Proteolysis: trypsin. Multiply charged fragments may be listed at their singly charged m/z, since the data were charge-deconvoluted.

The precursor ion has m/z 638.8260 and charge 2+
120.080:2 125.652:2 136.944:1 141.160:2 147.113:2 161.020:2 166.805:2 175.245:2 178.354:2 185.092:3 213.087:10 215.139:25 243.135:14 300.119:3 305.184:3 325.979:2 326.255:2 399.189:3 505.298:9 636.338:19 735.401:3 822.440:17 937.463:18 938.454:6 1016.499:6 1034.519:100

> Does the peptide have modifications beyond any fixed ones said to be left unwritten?
None to report.

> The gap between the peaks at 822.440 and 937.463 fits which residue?
The gap equals 115.023 and corresponds to aspartate (D), which has a residue mass of 115.027.

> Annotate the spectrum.
147.11 = y1 +K | 305.18 = y3 +SA | 505.30 = y5 +SI | 636.34 = y6 +M | 735.40 = y7 +V | 822.44 = y8 +S | 937.46 = y9 +D | 1034.52 = y10 +P | 243.14 = b2 +IE | 1016.50 = y10-H2O | 215.14 = a2 | 185.09 = internal PD-CO | 213.09 = internal PD | 300.12 = internal PDS | 399.19 = internal PDSV

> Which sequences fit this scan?
IEPDSVMSISAK (near certain, 99%)

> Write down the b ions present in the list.
b2.